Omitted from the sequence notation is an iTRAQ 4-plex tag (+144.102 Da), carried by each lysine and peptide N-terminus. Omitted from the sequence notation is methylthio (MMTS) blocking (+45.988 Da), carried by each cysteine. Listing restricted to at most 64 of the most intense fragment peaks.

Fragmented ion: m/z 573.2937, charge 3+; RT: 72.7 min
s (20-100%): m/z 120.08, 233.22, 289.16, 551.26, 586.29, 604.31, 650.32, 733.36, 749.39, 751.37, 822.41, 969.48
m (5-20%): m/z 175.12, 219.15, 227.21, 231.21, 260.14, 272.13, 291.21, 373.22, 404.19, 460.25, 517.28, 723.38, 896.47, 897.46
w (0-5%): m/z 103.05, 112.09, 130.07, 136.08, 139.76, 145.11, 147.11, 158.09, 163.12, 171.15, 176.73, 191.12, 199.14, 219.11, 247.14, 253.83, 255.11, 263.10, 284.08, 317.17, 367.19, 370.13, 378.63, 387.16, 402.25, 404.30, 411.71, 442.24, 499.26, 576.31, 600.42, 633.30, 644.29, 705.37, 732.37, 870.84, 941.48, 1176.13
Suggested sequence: DLSGSFAFVVFDNR
Assignment confidence: near certain
Next best: none
Mass error: -0.0 ppm; Share of listed intensity explained: 84%; Backbone bonds with an ion: 13 of 13; Observed mass: 1716.859 Da; Residues the ladder does not order: none
Assignments: 112.09 immonium R-NH3, 120.08 immonium F, 145.11 tag ion, 158.09 y(1)-NH3, 171.15 int(VV-CO), 175.12 y(1), 191.12 int(FA-CO), 199.14 int(VV), 219.11 int(FA), 219.15 int(FV-CO), 247.14 int(FV), 260.14 b(1), 263.10 int(FD), 272.13 y(2)-NH3, 289.16 y(2), 373.22 b(2), 387.16 y(3)-NH3, 404.19 y(3), 442.24 b(3)-H2O, 460.25 b(3), 499.26 b(4)-H2O, 517.28 b(4), 551.26 y(4), 576.31 a(5), 586.29 b(5)-H2O, 604.31 b(5), 633.30 y(5)-NH3, 650.32 y(5), 723.38 a(6), 732.37 y(6)-NH3, 733.36 b(6)-H2O, 749.39 y(6), 751.37 b(6), 822.41 b(7), 896.47 y(7), 941.48 a(8), 969.48 b(8)

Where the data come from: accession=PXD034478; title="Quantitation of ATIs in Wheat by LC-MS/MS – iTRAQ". Species in the dataset: Triticum aestivum and Triticum turgidum subsp. durum. Amylase/trypsin inhibitors (ATIs) were silenced in common wheat (Bobwhite, by RNAi) and durum wheat (Svevo, by CRISPR-Cas9 editing), and controls and silenced lines were compared by several LC-MS/MS quantitation approaches. In this iTRAQ dataset each durum or common wheat repetition combined the control cultivar (two channels) and one silenced line (two channels) in a 4-plex, fractionated into 12 high-pH fractions. The sample: material: wholemeal flour (grain); extract: total extractable protein (50% 1-propanol, Tris-HCl, DTT), tryptic peptides; itraq mix: control cultivar (114, 116) and ATI-silenced line (115, 117). The protein sample was treated with trypsin for digestion. Instrument | Q Exactive HF.